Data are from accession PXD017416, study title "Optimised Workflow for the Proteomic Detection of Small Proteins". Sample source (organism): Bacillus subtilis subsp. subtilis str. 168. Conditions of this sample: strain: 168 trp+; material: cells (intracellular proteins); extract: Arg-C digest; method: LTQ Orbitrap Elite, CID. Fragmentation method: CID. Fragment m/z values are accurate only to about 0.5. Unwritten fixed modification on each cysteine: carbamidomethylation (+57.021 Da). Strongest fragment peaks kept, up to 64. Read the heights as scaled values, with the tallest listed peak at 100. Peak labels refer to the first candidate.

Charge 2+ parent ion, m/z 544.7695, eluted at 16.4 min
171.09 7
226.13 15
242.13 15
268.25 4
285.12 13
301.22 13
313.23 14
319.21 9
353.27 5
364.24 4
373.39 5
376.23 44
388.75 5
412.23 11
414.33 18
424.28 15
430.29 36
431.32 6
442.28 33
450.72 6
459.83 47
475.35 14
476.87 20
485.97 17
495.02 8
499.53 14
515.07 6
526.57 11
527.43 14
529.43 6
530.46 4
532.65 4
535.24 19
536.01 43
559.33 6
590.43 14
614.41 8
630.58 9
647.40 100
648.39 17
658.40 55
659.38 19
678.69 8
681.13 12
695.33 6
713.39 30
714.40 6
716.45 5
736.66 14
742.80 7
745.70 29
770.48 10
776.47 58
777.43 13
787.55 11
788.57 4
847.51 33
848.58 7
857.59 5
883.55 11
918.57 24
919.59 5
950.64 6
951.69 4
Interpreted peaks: 319.21 y3 +SGR, 376.23 y4 +G, 475.35 y5 +V, 590.43 y6 +D, 647.40 y7 +G, 776.47 y8 +E, 388.75 y8^2, 847.51 y9 +A, 918.57 y10 +A, 459.83 y10^2, 171.09 b2 +GI, 242.13 b3 +A, 313.23 b4 +A, 442.28 b5 +E, 614.41 b7 +GD, 713.39 b8 +V, 770.48 b9 +G, 857.59 b10 +S, 301.22 y3-18, 424.28 b5-18, 695.33 b8-18, 414.33 a5, 536.01 p-18^2, 648.39 y7 isotope, 714.40 b8 isotope, 777.43 y8 isotope, 848.58 y9 isotope, 919.59 y10 isotope
Ranked matches: {"GIAAEGDVGSGR": "firm"}
Modifications: none
Elemental formula: C43H73N15O18
Calculated mass: 1087.5258 Da
Precursor error: -1.2 ppm
Matched intensity: 59%
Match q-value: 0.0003
Cleavage: one end was not made by the enzyme
Order not shown by the fragments: G1-I2, G11-R12